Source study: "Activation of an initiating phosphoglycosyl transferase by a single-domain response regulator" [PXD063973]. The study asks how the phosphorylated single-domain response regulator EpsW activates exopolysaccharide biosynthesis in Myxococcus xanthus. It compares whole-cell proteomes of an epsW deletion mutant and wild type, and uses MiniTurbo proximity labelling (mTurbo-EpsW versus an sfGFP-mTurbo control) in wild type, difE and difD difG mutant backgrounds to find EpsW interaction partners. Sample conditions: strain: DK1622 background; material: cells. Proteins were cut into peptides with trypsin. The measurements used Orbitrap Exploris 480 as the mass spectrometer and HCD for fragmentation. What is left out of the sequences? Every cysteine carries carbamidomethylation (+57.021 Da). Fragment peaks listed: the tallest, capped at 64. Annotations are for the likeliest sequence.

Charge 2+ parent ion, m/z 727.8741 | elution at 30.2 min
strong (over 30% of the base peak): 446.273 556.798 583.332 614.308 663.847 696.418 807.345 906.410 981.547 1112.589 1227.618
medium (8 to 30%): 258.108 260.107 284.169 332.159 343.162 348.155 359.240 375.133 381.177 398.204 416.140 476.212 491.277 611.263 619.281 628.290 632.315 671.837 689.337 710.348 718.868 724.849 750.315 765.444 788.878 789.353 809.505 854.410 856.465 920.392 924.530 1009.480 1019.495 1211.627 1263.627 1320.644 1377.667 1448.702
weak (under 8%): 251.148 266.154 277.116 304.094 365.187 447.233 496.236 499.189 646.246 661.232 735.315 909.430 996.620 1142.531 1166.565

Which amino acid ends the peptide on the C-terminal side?
That is arginine (R).

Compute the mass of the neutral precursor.
A neutral mass of 1453.734 Da follows from (m/z − 1.00728) × 2.

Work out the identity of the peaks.
- 251.148: int. LH
- 304.094: int. DMG
- 343.162: b4
- 359.240: y3
- 446.273: y4
- 491.277: y9²⁺
- 496.236: b10-H2O²⁺
- 556.798: y10²⁺
- 583.332: y5
- 614.308: y11²⁺
- 646.246: b7
- 663.847: y12²⁺
- 696.418: y6
- 718.868: p-H2O²⁺
- 809.505: y7
- 854.410: b9-H2O
- 924.530: y8
- 981.547: y9
- 1009.480: b10
- 1112.589: y10
- 1227.618: y11

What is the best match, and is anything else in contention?
GAVDMGDLLHSALR
Match confidence: high
Likely interfering peptide: AFEQMGAAGGPFLVGMGDYHK/3 at m/z 728.34, with b3 348.155, y3 447.233, b4 476.212, y5 619.281, b7 735.315, y7 807.345, y8 906.410, b10 920.392, y9 1019.495, y10 1166.565, y11 1263.627, y12 1320.644, y13 1377.667, y14 1448.702